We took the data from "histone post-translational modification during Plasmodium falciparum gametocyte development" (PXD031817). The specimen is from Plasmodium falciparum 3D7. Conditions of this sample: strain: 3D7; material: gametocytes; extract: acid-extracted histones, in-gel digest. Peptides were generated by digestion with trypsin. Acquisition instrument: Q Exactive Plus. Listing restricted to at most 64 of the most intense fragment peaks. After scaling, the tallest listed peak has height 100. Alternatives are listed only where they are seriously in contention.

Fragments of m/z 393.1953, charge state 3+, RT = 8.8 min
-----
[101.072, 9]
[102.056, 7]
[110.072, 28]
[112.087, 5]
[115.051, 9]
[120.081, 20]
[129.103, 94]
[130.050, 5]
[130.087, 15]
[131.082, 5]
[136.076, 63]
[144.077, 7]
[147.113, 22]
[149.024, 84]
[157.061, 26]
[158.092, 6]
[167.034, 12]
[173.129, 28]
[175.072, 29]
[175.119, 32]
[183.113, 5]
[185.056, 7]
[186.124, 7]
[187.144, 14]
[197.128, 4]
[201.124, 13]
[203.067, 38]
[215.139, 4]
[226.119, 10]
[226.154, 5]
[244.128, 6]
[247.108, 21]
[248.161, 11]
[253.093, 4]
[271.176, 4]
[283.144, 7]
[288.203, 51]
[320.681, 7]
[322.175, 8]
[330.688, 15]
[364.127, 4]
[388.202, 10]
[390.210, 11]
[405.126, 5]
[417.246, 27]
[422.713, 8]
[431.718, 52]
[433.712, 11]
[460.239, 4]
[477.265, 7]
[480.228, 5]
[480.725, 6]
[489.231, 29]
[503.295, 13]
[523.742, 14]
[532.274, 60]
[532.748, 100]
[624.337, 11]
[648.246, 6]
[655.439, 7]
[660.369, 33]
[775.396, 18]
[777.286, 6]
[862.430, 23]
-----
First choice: ISDSDKDELR
Confidence: 99%
Other possibilities: none
Error: +1.5 ppm
Intensity explained: 52%
Backbone bonds with an ion: 9 of 9
Taxon: Plasmodium falciparum
Measured neutral mass: 1176.564 Da
Order taken from the database: none
Marked peaks: 102.06 -> imm. E, 112.09 -> imm. R-NH3, 158.09 -> y1-NH3, 173.13 -> a2, 175.07 -> int(SD-CO), 175.12 -> y1, 183.11 -> b2-H2O, 185.06 -> int(SD-H2O), 201.12 -> b2, 203.07 -> int(SD), 244.13 -> int(DK), 271.18 -> y2-NH3, 288.20 -> y2, 322.18 -> y5-NH3++, 330.69 -> y5++, 388.20 -> y6++, 405.13 -> int(SDSD), 417.25 -> y3, 422.71 -> y7-H2O++, 431.72 -> y7++, 480.23 -> y8-H2O++, 489.23 -> y8++, 523.74 -> y9-H2O++, 532.27 -> y4, 532.75 -> y9++, 660.37 -> y5, 775.40 -> y6, 862.43 -> y7